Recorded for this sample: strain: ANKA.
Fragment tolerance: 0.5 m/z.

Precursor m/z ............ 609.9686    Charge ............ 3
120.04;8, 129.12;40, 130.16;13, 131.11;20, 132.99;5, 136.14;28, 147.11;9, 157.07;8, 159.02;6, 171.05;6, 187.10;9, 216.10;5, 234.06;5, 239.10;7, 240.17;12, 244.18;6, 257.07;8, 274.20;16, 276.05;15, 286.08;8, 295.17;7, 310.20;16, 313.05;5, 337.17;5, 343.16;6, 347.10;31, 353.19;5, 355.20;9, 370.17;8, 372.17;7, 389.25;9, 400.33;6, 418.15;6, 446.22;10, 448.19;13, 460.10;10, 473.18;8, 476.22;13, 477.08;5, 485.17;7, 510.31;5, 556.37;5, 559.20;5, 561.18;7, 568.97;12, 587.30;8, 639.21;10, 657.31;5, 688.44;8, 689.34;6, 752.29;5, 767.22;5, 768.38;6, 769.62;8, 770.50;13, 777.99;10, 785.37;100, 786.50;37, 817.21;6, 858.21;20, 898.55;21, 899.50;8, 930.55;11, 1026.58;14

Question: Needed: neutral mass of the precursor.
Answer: 1826.884 Da = 3 × (m/z − 1.00728).

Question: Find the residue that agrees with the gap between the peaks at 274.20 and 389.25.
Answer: The gap amounts to 115.05; the matching residue is aspartate (D) at residue mass 115.03.

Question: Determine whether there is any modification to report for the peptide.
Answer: Yes. Reportable: carbamidomethylation on C2.

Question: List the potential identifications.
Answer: IC(cam)DAVDQKIPTNYYK (99%)

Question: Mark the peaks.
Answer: 129.12 (y1-H2O), 136.14 (immonium Y), 147.11 (y1), 274.20 (b2), 310.20 (y2), 389.25 (b3), 460.10 (b4), 473.18 (y3), 559.20 (b5), 568.97 (y9-H2O++), 587.30 (y4), 688.44 (y5), 768.38 (y6-NH3), 777.99 (y13++), 785.37 (y6), 786.50 (y6 isotope), 858.21 (y14++), 898.55 (y7), 899.50 (y7 isotope), 930.55 (b8), 1026.58 (y8)

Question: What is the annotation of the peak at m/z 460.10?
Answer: The peak at m/z 460.10 belongs to b4, i.e. the first 4 residues (ICDA), charge 1+.